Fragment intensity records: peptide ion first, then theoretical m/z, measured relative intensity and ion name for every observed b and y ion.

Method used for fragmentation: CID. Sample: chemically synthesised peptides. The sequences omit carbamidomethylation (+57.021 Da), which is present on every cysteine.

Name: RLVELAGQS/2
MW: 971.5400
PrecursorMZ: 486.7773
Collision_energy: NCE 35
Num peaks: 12
291.130 13 y3
341.716 9 b6++
362.167 9 y4
369.261 9 b3
370.227 22 b7++
434.256 100 b8++
475.251 9 y5
498.303 9 b4
611.388 30 b5
682.425 57 b6
739.446 9 b7
867.505 9 b8

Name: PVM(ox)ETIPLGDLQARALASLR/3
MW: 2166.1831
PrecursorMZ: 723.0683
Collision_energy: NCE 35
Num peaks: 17
344.164 4 b3
473.206 8 b4
549.841 11 y10++
574.254 5 b5
607.354 2 y11++
630.393 2 y6
635.865 6 y12++
687.338 7 b6
692.407 3 y13++
740.933 100 y14++
797.475 21 y15++
847.999 21 y16++
912.521 27 y17++
954.496 14 b9
986.038 42 y18++
1035.572 2 y19++
1069.523 1 b10

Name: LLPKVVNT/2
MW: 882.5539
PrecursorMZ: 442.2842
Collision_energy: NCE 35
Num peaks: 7
227.175 40 b2
234.108 1 y2
329.200 51 y6++
382.755 3 b7++
650.460 3 b6
657.393 100 y6
764.503 3 b7

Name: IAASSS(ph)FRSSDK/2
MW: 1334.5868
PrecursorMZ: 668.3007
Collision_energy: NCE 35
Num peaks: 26
256.166 11 b3
262.140 4 y2
343.198 12 b4
349.172 7 y3
370.190 2 y6++
430.230 7 b5
436.204 17 y4
453.689 2 y7++
494.218 1 b9++
497.206 3 y8++
540.721 13 y9++
576.240 100 y10++
592.305 27 y5
595.248 15 b11++
597.228 6 b6
611.759 45 y11++
739.373 37 y6
744.296 1 b7
900.398 18 b8
906.372 19 y7
987.430 4 b9
993.404 16 y8
1074.462 4 b10
1080.436 15 y9
1151.473 10 y10
1189.489 19 b11

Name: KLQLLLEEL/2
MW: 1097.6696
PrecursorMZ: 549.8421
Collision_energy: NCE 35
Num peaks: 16
242.186 3 b2
261.145 19 y2
355.252 4 b6++
370.245 15 b3
390.187 37 y3
419.773 13 b7++
483.329 48 b4
484.295 58 b8++
503.271 79 y4
596.413 100 b5
616.355 16 y5
709.497 91 b6
729.439 18 y6
838.540 51 b7
857.498 5 y7
967.582 59 b8

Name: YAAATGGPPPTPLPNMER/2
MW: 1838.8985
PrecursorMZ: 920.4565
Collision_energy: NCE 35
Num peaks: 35
304.162 1 y2
306.145 3 b3
377.182 2 b4
435.202 2 y3
478.230 4 b5
535.251 4 b6
549.245 1 y4
576.298 6 y10++
592.273 11 b7
624.824 36 y11++
646.298 66 y5
653.335 5 y12++
681.845 5 y13++
689.325 6 b8
732.369 13 y14++
759.382 6 y6
767.888 18 y15++
786.378 3 b9
803.406 21 y16++
838.925 2 y17++
856.435 65 y7
883.431 1 b10
957.482 3 y8
984.479 21 b11
1054.535 12 y9
1151.588 33 y10
1194.615 39 b13
1248.641 100 y11
1305.662 27 y12
1362.683 40 y13
1405.711 2 b15
1463.731 18 y14
1534.768 1 y15
1536.752 3 b16
1665.794 8 b17

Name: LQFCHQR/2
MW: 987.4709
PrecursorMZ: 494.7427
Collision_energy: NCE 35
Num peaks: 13
175.119 3 y1
242.150 27 b2
303.178 13 y2
374.171 17 y5++
389.218 5 b3
438.201 12 y6++
440.236 15 y3
549.249 2 b4
600.267 21 y4
686.308 9 b5
747.336 100 y5
814.366 5 b6
875.394 1 y6

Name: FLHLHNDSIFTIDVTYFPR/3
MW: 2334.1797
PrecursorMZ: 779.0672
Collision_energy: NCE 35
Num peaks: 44
256.155 2 b4++
261.160 2 b2
272.172 15 y2
324.684 3 b5++
342.179 3 y5++
381.706 3 b6++
391.713 3 y6++
398.219 7 b3
419.240 38 y3
439.219 7 b7++
449.227 11 y7++
482.735 13 b8++
505.769 5 y8++
511.303 5 b4
539.277 20 b9++
556.293 11 y9++
582.303 51 y4
612.812 36 b10++
629.827 20 y10++
648.362 16 b5
663.336 97 b11++
683.351 72 y5
686.369 28 y11++
719.878 62 b12++
729.885 18 y12++
762.405 28 b6
782.420 2 y6
826.925 100 b14++
844.420 7 y14++
877.432 79 b7
897.446 80 y7
912.949 13 y15++
958.981 79 b16++
964.464 8 b8
969.491 21 y16++
1010.531 28 y8
1032.515 77 b17++
1077.548 23 b9
1081.041 11 b18++
1094.563 5 y18++
1111.578 16 y9
1224.616 11 b10
1258.647 8 y10
1325.664 8 b11